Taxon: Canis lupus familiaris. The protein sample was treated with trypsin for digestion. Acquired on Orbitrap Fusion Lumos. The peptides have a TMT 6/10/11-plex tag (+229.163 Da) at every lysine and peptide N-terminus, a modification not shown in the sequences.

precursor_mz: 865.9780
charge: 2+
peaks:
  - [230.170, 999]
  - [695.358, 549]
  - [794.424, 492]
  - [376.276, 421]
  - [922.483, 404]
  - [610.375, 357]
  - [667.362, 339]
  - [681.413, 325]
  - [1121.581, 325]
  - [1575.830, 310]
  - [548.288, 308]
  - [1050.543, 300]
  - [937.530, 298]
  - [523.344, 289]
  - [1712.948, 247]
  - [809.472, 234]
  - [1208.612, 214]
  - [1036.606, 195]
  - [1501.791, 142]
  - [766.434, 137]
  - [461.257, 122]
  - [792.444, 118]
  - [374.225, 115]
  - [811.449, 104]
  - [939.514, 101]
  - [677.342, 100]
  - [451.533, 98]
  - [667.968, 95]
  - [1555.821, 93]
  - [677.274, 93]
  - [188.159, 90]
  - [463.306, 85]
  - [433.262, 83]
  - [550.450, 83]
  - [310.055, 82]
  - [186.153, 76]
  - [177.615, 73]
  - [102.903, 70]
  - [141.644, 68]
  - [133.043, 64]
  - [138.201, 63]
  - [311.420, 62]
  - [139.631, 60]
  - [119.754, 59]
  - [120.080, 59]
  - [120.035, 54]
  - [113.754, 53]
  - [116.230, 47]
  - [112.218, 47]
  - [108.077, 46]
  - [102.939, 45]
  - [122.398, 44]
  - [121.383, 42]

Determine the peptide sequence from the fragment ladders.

The precursor, m/z 865.9780 with charge state 2+, has neutral mass 1729.941 Da.

The y series goes from the C-terminus, and its starting value is water plus a proton (19.018):
y1 376.276: +357.258 = K(+229.16)
y2 523.344: +147.068 = F
y3 610.375: +87.031 = S
y4 681.413: +71.038 = A
y5 809.472: +128.059 = Q
y6 937.530: +128.058 = Q
y7 1036.606: +99.076 = V
How far from the last y ion to MH+? 694.34 = unidentified residues

b series read N-terminus first; origin at a proton (1.007):
b2 374.225: +373.218 = a mass that would fit G + S, after taking off the terminal +229.16
b3 461.257: +87.032 = S
b4 548.288: +87.031 = S
b5 695.358: +147.070 = F
b6 794.424: +99.066 = V
b7 922.483: +128.059 = Q
b8 1050.543: +128.060 = Q
b9 1121.581: +71.038 = A
b10 1208.612: +87.031 = S
Delta mass, final b ion to full peptide (MH+ minus water): 504.33 = a mass that would fit F + K(+229.16)

That gives (373.218 Da)SSFVQQASFK; these steps do not settle the rest.

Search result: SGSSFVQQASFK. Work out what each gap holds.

Gap 373.218 -> [TMT6plex]-SG (373.216)
Peptide mass: 1729.940 Da (calculated).

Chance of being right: 0.99
Interpreted peaks:
230.170 tag ion
695.358 b5
794.424 b6
376.276 y1
922.483 b7
610.375 y3
667.362 a5
681.413 y4
1121.581 b9
548.288 b4
1050.543 b8
937.530 y6
523.344 y2
809.472 y5
1208.612 b10
1036.606 y7
766.434 a6
461.257 b3
792.444 y5-NH3
374.225 b2
677.342 b5-H2O
433.262 a3
120.080 immonium F